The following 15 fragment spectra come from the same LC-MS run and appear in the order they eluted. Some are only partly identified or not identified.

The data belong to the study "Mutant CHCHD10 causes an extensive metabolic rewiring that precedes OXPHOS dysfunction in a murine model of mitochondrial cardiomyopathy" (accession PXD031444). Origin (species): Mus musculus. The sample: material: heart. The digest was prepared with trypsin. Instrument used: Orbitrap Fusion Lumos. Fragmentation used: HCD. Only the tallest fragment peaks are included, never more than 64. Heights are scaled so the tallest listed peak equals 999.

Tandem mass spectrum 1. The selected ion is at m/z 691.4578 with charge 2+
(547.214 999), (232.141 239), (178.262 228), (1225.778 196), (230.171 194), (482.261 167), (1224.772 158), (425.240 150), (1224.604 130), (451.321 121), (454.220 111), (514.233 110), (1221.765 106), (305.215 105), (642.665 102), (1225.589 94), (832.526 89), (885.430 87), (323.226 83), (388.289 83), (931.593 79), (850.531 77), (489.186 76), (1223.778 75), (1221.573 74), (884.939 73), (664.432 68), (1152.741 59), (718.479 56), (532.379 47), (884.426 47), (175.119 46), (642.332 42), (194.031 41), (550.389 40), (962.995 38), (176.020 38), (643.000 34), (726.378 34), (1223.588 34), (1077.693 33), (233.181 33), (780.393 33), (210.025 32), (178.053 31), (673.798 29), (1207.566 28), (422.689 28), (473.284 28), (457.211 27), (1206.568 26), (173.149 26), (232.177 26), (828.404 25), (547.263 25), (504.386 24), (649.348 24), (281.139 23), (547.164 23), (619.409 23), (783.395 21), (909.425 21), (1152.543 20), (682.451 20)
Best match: K(tmtpro)VSVNVK(tmtpro)
Match probability: 65%
Next best: something else (35%)
Peak labels:
* 451.321 = y1
* 550.389 = y2
* 664.432 = y3
* 850.531 = y5
* 532.379 = b2
* 619.409 = b3
* 718.479 = b4
* 832.526 = b5
* 931.593 = b6
* 504.386 = a2
* 682.451 = prec-18(2+)
* 305.215 = cleaved tag

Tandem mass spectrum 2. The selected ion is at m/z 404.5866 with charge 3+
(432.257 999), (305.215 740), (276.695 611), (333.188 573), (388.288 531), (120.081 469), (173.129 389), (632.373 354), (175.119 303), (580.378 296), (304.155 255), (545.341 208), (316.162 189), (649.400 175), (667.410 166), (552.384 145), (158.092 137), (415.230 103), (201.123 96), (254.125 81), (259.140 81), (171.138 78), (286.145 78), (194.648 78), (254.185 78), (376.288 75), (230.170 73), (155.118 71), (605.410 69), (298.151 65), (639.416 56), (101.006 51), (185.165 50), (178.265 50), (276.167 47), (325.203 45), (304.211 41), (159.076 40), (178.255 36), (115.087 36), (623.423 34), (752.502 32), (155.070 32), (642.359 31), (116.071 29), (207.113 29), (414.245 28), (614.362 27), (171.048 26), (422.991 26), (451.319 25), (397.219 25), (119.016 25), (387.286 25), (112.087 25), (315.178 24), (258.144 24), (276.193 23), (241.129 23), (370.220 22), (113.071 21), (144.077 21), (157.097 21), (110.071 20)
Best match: K(tmtpro)FSIVGTR
Match probability: 95%
Next best: n/a
Cleavages seen: 6 of 7; Organism: Mus musculus; Stretches of unproven order: K1-F2
Peak labels:
* 175.119 = y1
* 276.167 = y2
* 333.188 = y3
* 432.257 = y4
* 545.341 = y5
* 632.373 = y6
* 580.378 = b2
* 667.410 = b3
* 158.092 = y1-17
* 259.140 = y2-17
* 315.178 = y3-18
* 316.162 = y3-17
* 414.245 = y4-18
* 415.230 = y4-17
* 614.362 = y6-18
* 649.400 = b3-18
* 325.203 = b3-18(2+)
* 552.384 = a2
* 639.416 = a3
* 157.097 = VG internal
* 159.076 = GT internal
* 173.129 = SI-28 internal
* 201.123 = SI internal
* 258.144 = VGT internal
* 112.087 = R-17 immonium
* 120.081 = F immonium
* 305.215 = cleaved tag

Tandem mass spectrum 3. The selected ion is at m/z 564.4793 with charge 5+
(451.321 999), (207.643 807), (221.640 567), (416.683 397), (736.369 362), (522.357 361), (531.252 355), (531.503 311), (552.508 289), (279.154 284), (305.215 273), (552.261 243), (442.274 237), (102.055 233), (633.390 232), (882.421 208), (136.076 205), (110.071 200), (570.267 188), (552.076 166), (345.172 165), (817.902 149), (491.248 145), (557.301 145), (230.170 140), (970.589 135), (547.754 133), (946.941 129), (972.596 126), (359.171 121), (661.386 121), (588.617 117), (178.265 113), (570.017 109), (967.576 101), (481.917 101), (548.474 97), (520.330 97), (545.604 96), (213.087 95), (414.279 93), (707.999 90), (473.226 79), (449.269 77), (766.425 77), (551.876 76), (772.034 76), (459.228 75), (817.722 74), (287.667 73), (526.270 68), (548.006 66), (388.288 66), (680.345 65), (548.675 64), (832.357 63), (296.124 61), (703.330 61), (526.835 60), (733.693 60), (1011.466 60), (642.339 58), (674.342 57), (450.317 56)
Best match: (tmtpro)-HDC(cam)DLLREQYEEEQESK(tmtpro) via the M+2 peak
Match probability: 90%
Next best: (tmtpro)-HDC(cam)DLLREQYEEEQ(deam)ESK(tmtpro) via the M+1 peak (10%)
Cleavages seen: 11 of 16; Organism: Mus musculus; Stretches of unproven order: L6-Q9, Q14-S16
Peak labels for the first candidate:
* 451.321 = y1
* 442.274 = b1
* 221.640 = b1(2+)
* 557.301 = b2
* 279.154 = b2(2+)
* 359.171 = b3(2+)
* 832.357 = b4
* 416.683 = b4(2+)
* 473.226 = b5(2+)
* 736.369 = b9(2+)
* 491.248 = b9(3+)
* 817.902 = b10(2+)
* 545.604 = b10(3+)
* 882.421 = b11(2+)
* 588.617 = b11(3+)
* 946.941 = b12(2+)
* 1011.466 = b13(2+)
* 414.279 = a1
* 102.055 = E immonium
* 110.071 = H immonium
* 136.076 = Y immonium
* 305.215 = cleaved tag

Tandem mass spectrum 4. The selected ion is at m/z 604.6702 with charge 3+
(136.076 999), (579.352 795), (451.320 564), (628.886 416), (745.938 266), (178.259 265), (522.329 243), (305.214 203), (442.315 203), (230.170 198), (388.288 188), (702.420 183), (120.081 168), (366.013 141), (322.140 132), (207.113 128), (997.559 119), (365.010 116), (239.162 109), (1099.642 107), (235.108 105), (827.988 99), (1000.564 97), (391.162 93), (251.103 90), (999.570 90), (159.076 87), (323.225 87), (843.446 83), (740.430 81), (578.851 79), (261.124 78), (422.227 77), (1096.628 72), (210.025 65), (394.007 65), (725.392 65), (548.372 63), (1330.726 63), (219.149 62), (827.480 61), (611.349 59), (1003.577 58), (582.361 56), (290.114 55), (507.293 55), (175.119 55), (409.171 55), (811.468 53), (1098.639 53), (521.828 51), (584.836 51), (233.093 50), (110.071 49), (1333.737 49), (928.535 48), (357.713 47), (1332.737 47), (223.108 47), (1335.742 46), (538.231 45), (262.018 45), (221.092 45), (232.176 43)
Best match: TGYSFVNC(cam)K(tmtpro)K(tmtpro)
Match probability: 99%
Next best: n/a
Cleavages seen: 8 of 9; Organism: Mus musculus; Stretches of unproven order: T1-G2
Peak labels:
* 451.320 = y1
* 442.315 = y2(2+)
* 522.329 = y3(2+)
* 579.352 = y4(2+)
* 628.886 = y5(2+)
* 702.420 = y6(2+)
* 745.938 = y7(2+)
* 159.076 = b2
* 322.140 = b3
* 409.171 = b4
* 391.162 = b4-18
* 538.231 = b5-18
* 207.113 = SF-28 internal
* 221.092 = GY internal
* 223.108 = YS-28 internal
* 233.093 = YS-18 internal
* 235.108 = SF internal
* 251.103 = YS internal
* 120.081 = F immonium
* 136.076 = Y immonium
* 305.214 = cleaved tag

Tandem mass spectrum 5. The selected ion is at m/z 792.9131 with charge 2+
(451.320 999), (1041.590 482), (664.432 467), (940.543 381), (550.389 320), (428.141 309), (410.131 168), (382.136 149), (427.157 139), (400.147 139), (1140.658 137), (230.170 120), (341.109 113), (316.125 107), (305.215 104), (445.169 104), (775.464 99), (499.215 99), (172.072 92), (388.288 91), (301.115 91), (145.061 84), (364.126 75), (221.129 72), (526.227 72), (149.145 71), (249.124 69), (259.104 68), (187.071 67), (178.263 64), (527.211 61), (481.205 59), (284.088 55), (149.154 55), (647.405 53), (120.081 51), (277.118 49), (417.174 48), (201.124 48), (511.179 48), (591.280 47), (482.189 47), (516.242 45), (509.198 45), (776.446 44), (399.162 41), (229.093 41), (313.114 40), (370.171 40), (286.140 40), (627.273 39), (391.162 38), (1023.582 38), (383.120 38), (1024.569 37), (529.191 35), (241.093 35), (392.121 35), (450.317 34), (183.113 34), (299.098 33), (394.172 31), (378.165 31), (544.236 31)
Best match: SGNGEVTFENVK(tmtpro)
Match probability: 99%
Next best: n/a
Cleavages seen: 9 of 11; Organism: Mus musculus; Stretches of unproven order: S1-G2, F8-E9
Peak labels:
* 451.320 = y1
* 550.389 = y2
* 664.432 = y3
* 940.543 = y5
* 1041.590 = y6
* 1140.658 = y7
* 145.061 = b2
* 259.104 = b3
* 316.125 = b4
* 445.169 = b5
* 544.236 = b6
* 647.405 = y3-17
* 775.464 = y4-18
* 776.446 = y4-17
* 1023.582 = y6-18
* 1024.569 = y6-17
* 241.093 = b3-18
* 299.098 = b4-17
* 427.157 = b5-18
* 428.141 = b5-17
* 526.227 = b6-18
* 527.211 = b6-17
* 627.273 = b7-18
* 417.174 = a5
* 516.242 = a6
* 172.072 = GN internal
* 183.113 = VT-18 internal
* 187.071 = GE internal
* 201.124 = VT internal
* 221.129 = TF-28 internal
* 229.093 = GNG internal
* 249.124 = TF internal
* 277.118 = FE internal
* 286.140 = GEV internal
* 301.115 = NGE internal
* 378.165 = TFE internal
* 391.162 = FEN internal
* 120.081 = F immonium
* 305.215 = cleaved tag

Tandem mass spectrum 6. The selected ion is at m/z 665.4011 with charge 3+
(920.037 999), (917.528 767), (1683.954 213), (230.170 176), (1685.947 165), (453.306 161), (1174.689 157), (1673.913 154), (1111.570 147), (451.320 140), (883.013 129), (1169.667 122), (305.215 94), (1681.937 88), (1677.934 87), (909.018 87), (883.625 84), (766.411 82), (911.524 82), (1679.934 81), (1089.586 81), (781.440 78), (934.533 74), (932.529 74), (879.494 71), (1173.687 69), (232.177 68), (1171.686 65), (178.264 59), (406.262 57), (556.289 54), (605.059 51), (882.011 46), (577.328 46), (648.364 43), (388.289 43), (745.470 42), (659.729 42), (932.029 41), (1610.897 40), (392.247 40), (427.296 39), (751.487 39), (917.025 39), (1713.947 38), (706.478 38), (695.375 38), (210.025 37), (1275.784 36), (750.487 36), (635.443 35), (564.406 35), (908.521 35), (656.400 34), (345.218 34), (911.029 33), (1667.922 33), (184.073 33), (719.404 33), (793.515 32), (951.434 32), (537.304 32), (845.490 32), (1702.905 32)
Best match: (tmtpro)-SNAAAAALDK(tmtpro)K(tmtpro) plus a sodium ion in place of a proton (+21.982 Da), site not determined
Match probability: 40%
Next best: something else (60%)
Peak labels:
* 451.320 = y1
* 883.625 = y2
* 1275.784 = y6
* 392.247 = b1
* 577.328 = b3
* 648.364 = b4
* 719.404 = b5
* 1111.570 = b9
* 659.729 = prec-17(3+)
* 305.215 = cleaved tag

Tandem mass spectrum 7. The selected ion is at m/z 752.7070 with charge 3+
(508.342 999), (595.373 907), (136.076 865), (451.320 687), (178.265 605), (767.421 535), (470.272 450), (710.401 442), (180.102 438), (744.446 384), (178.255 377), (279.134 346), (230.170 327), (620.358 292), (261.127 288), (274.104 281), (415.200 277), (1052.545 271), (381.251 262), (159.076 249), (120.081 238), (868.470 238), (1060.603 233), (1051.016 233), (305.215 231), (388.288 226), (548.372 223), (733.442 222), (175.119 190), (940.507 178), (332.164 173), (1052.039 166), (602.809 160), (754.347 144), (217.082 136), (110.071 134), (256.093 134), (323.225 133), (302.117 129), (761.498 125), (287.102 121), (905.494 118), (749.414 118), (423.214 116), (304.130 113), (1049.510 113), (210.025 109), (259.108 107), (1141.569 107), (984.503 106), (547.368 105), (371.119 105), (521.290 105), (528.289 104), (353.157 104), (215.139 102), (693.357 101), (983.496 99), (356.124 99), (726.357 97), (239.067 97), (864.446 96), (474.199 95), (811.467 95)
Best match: LM(ox)ATLFSTYASADTGDSGK(tmtpro)
Match probability: 99%
Next best: n/a
Cleavages seen: 10 of 18; Organism: Mus musculus; Stretches of unproven order: L1-M2, T4-A10, S11-A12
Peak labels:
* 451.320 = y1
* 508.342 = y2
* 595.373 = y3
* 710.401 = y4
* 767.421 = y5
* 868.470 = y6
* 983.496 = y7
* 1141.569 = y9
* 261.127 = b2
* 332.164 = b3
* 749.414 = y5-18
* 415.200 = b4-18
* 528.289 = b5-18
* 256.093 = SAD-18 internal
* 274.104 = SAD internal
* 120.081 = F immonium
* 136.076 = Y immonium
* 305.215 = cleaved tag
* 984.503 = y7 iso1

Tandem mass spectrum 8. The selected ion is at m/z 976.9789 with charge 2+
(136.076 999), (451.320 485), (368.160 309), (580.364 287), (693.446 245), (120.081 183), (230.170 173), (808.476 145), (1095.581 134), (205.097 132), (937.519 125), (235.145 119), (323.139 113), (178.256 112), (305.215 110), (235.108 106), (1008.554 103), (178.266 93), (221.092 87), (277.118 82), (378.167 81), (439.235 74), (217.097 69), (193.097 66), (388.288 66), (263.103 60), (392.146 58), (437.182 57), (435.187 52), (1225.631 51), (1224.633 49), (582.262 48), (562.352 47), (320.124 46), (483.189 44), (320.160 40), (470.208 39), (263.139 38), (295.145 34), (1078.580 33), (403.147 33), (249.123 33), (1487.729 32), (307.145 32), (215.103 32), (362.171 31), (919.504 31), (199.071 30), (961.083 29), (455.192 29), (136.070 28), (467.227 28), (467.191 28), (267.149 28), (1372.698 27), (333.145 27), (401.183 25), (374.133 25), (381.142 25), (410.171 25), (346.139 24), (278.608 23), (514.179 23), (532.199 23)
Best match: FGYVDFESAEDLEK(tmtpro)
Match probability: 99%
Next best: n/a
Cleavages seen: 12 of 13; Organism: Mus musculus; Stretches of unproven order: F1-G2
Peak labels:
* 451.320 = y1
* 580.364 = y2
* 693.446 = y3
* 808.476 = y4
* 937.519 = y5
* 1008.554 = y6
* 1095.581 = y7
* 1224.633 = y8
* 205.097 = b2
* 368.160 = b3
* 467.227 = b4
* 582.262 = b5
* 562.352 = y2-18
* 919.504 = y5-18
* 439.235 = a4
* 193.097 = GY-28 internal
* 215.103 = VD internal
* 221.092 = GY internal
* 235.108 = DF-28 internal
* 235.145 = YV-28 internal
* 249.123 = FE-28 internal
* 263.103 = DF internal
* 263.139 = YV internal
* 277.118 = FE internal
* 320.160 = GYV internal
* 362.171 = VDF internal
* 374.133 = DFE-18 internal
* 378.167 = YVD internal
* 392.146 = DFE internal
* 403.147 = SAED internal
* 435.187 = GYVD internal
* 120.081 = F immonium
* 136.076 = Y immonium
* 305.215 = cleaved tag
* 1225.631 = y8 iso1

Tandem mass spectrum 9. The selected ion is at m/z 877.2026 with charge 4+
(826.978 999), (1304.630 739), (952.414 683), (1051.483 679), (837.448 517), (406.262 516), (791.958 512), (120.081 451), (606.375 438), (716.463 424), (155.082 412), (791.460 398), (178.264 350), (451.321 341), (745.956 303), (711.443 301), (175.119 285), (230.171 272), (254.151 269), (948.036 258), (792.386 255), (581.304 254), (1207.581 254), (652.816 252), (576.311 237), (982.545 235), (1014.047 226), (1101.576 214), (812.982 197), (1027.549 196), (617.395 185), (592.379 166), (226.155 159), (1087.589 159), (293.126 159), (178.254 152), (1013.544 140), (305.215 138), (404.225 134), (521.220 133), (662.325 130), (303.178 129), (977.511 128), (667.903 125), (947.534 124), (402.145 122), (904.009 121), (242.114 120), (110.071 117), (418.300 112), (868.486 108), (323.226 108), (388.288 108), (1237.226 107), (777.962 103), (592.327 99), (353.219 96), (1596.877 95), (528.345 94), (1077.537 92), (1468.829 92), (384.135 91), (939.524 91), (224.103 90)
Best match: (tmtpro)-TPGLSVRPVPLC(cam)APGSC(cam)FPGVVC(cam)SETATGAR via the M+1 peak
Match probability: 99%
Next best: n/a
Cleavages seen: 17 of 30; Stretches of unproven order: P2-V9, P10-L11, P14-G15, G20-V21, S24-E25, T26-A27, G29-A30
Peak labels:
* 175.119 = y1
* 303.178 = y3
* 404.225 = y4
* 576.311 = y6
* 792.386 = y8
* 952.414 = y9
* 1051.483 = y10
* 1207.581 = y12
* 1304.630 = y13
* 652.816 = y13(2+)
* 406.262 = b1
* 606.375 = b9(2+)
* 711.443 = b11(2+)
* 791.460 = b12(2+)
* 826.978 = b13(2+)
* 904.009 = b15(2+)
* 947.534 = b16(2+)
* 1027.549 = b17(2+)
* 155.082 = PG internal
* 224.103 = PGS-18 internal
* 242.114 = PGS internal
* 254.151 = PGV internal
* 353.219 = PGVV internal
* 402.145 = PGSC(cam) internal
* 120.081 = F immonium
* 305.215 = cleaved tag
* 791.958 = b12(2+) iso1
* 948.036 = b16(2+) iso1

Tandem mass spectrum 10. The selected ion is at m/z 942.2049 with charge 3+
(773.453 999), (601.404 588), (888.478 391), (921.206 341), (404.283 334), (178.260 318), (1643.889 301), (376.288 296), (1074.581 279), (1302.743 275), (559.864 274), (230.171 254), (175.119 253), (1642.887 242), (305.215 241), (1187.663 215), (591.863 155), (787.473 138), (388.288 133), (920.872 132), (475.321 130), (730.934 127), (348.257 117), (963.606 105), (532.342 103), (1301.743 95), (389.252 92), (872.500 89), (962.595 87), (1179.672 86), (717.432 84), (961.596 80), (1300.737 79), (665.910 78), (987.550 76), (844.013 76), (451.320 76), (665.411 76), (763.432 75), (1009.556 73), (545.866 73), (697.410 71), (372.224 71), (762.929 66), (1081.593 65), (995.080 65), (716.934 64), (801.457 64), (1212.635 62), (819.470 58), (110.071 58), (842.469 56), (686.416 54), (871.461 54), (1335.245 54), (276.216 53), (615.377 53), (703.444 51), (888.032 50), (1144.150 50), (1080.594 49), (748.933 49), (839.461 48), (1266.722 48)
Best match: (tmtpro)-VAGM(ox)AK(tmtpro)PNMIISVN(deam)GDLVTIR
Match probability: 99%
Next best: n/a
Cleavages seen: 14 of 20; Organism: Mus musculus; Stretches of unproven order: M4-K6, P7-N8, G15-D16, L17-V18, T19-I20
Peak labels:
* 175.119 = y1
* 389.252 = y3
* 601.404 = y5
* 773.453 = y7
* 888.478 = y8
* 987.550 = y9
* 1074.581 = y10
* 1187.663 = y11
* 1300.737 = y12
* 1642.887 = y15
* 404.283 = b1
* 475.321 = b2
* 532.342 = b3
* 591.863 = b6(2+)
* 697.410 = b8(2+)
* 762.929 = b9(2+)
* 819.470 = b10(2+)
* 372.224 = y3-17
* 871.461 = y8-17
* 615.377 = b4-64
* 686.416 = b5-64
* 376.288 = a1
* 920.872 = prec-64(3+)
* 305.215 = cleaved tag
* 763.432 = b9(2+) iso1
* 921.206 = prec-64(3+) iso1
* 1301.743 = y12 iso1
* 1643.889 = y15 iso1

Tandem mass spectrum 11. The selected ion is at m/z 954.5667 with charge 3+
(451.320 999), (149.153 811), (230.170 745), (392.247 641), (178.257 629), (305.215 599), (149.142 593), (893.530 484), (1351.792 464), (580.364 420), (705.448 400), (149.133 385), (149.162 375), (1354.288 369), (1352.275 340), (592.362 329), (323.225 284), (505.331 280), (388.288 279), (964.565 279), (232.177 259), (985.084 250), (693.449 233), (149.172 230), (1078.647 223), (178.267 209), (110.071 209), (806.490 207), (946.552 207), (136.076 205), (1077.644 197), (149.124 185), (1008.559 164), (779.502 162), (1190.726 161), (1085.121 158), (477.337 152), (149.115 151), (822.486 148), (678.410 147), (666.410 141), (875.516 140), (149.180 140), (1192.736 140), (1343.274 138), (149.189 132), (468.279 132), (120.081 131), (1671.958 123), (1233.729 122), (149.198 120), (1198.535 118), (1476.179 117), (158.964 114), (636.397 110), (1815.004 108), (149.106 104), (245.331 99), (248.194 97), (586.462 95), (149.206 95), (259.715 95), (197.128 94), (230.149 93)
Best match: (tmtpro)-SISLTSALLTEK(tmtpro)DAELEK(tmtpro) via the M+1 peak
Match probability: 98%
Next best: n/a
Cleavages seen: 14 of 17; Organism: Mus musculus; Stretches of unproven order: T10-K12, D13-A14
Peak labels:
* 451.320 = y1
* 580.364 = y2
* 693.449 = y3
* 822.486 = y4
* 1008.559 = y6
* 392.247 = b1
* 505.331 = b2
* 592.362 = b3
* 705.448 = b4
* 806.490 = b5
* 893.530 = b6
* 964.565 = b7
* 1077.644 = b8
* 1190.726 = b9
* 875.516 = b6-18
* 946.552 = b7-18
* 477.337 = a2
* 305.215 = cleaved tag
* 1078.647 = b8 iso1

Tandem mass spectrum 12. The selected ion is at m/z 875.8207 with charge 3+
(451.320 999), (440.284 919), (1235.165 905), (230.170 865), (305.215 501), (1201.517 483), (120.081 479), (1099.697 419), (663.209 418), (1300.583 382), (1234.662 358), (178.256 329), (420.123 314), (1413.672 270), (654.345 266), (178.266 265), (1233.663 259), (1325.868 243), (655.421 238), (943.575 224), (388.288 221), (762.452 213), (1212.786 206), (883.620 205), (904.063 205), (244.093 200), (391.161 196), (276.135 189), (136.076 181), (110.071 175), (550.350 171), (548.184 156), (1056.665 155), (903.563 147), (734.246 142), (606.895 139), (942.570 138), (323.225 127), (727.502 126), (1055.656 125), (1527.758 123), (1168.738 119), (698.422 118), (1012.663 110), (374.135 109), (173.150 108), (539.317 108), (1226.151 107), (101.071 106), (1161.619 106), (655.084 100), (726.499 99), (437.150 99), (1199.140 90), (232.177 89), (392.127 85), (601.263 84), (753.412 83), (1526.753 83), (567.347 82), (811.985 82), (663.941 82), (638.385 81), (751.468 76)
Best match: (tmtpro)-C(cam)EFQ(-nh3)DAYVLLSEK(tmtpro)K(tmtpro)
Match probability: 65%
Next best: something else (35%)
Peak labels:
* 451.320 = y1
* 883.620 = y2
* 1012.663 = y3
* 1099.697 = y4
* 550.350 = y4(2+)
* 1212.786 = y5
* 606.895 = y5(2+)
* 1325.868 = y6
* 1201.517 = b7
* 1300.583 = b8
* 1413.672 = b9
* 1526.753 = b10
* 374.135 = FQ(-nh3)D internal
* 120.081 = F immonium
* 136.076 = Y immonium
* 305.215 = cleaved tag
* 1527.758 = b10 iso1

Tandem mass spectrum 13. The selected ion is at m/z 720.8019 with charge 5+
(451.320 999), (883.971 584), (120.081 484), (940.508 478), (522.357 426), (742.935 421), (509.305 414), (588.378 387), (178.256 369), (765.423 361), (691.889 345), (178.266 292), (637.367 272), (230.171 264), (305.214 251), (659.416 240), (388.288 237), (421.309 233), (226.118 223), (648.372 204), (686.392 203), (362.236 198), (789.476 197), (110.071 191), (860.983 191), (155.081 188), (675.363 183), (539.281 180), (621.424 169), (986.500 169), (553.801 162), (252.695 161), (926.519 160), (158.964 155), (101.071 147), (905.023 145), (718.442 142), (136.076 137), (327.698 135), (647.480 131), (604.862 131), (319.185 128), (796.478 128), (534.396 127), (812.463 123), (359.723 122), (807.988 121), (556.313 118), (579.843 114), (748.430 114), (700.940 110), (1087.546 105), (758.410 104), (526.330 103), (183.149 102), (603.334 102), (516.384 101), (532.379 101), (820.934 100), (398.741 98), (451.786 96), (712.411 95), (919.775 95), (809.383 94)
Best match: (tmtpro)-KVADALANAAGHLDDLPGALSALSDLHAHK(tmtpro)
Match probability: 55%
Next best: K(tmtpro)VADALANAAGHLDDLPGALSALSDLHAHK(tmtpro) (45%)
Peak labels for the first candidate:
* 451.320 = y1
* 588.378 = y2
* 659.416 = y3
* 796.478 = y4
* 398.741 = y4(2+)
* 556.313 = y7(2+)
* 648.372 = y9(2+)
* 691.889 = y10(2+)
* 748.430 = y11(2+)
* 812.463 = y13(2+)
* 860.983 = y14(2+)
* 532.379 = b2
* 718.442 = b4
* 359.723 = b4(2+)
* 789.476 = b5
* 451.786 = b6(2+)
* 579.843 = b9(2+)
* 883.971 = b15(2+)
* 940.508 = b16(2+)
* 226.118 = PGA internal
* 110.071 = H immonium
* 305.214 = cleaved tag

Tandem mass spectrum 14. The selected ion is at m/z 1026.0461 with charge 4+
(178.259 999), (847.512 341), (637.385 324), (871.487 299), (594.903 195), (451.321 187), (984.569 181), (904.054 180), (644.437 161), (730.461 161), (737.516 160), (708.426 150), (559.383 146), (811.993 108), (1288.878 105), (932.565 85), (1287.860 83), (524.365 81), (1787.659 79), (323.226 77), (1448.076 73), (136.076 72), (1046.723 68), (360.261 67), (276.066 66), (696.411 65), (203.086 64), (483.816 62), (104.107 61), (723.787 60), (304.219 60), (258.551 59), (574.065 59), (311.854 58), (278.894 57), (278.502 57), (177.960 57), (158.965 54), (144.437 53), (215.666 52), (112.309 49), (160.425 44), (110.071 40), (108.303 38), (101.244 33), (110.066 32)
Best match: (tmtpro)-K(tmtpro)PVIAAVN(deam)GYALGGGC(cam)ELAMM(ox)C(cam)DIIYAGEK(tmtpro)
Match probability: 50%
Next best: (tmtpro)-K(tmtpro)PVIAAVN(deam)GYALGGGC(cam)ELAM(ox)MC(cam)DIIYAGEK(tmtpro) (45%)
Organism: Mus musculus
Peak labels for the first candidate:
* 451.321 = y1
* 637.385 = y3
* 708.426 = y4
* 871.487 = y5
* 984.569 = y6
* 737.516 = b1
* 1046.723 = b4
* 559.383 = b5(2+)
* 594.903 = b6(2+)
* 1287.860 = b7
* 644.437 = b7(2+)
* 730.461 = b9(2+)
* 811.993 = b10(2+)
* 847.512 = b11(2+)
* 904.054 = b12(2+)
* 932.565 = b13(2+)
* 203.086 = AM internal
* 276.066 = C(cam)D internal
* 136.076 = Y immonium

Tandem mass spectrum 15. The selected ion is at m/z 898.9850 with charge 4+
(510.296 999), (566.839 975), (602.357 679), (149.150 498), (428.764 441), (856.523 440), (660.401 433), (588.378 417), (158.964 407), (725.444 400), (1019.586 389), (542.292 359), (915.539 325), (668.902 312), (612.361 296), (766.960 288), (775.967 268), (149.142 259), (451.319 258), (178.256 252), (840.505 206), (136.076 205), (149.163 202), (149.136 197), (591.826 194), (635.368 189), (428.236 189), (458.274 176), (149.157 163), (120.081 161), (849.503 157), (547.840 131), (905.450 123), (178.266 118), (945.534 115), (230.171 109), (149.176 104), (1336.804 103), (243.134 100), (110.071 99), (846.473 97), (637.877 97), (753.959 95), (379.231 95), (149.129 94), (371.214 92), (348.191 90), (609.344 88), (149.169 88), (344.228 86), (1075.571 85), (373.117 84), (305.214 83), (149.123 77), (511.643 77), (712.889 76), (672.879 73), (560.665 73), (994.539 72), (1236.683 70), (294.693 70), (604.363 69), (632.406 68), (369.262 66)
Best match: (tmtpro)-K(tmtpro)IEDELITFVC(cam)ETASATC(cam)PMVHK(tmtpro) via the M+1 peak
Match probability: 99%
Next best: n/a
Cleavages seen: 12 of 22; Organism: Mus musculus; Stretches of unproven order: I2-D4, V10-T17, P19-M20
Peak labels:
* 451.319 = y1
* 588.378 = y2
* 294.693 = y2(2+)
* 344.228 = y3(2+)
* 915.539 = y5
* 458.274 = y5(2+)
* 1075.571 = y6
* 369.262 = b1(2+)
* 547.840 = b4(2+)
* 612.361 = b5(2+)
* 1336.804 = b6
* 668.902 = b6(2+)
* 725.444 = b7(2+)
* 775.967 = b8(2+)
* 849.503 = b9(2+)
* 766.960 = b8-18(2+)
* 840.505 = b9-18(2+)
* 348.191 = TFV internal
* 110.071 = H immonium
* 120.081 = F immonium
* 305.214 = cleaved tag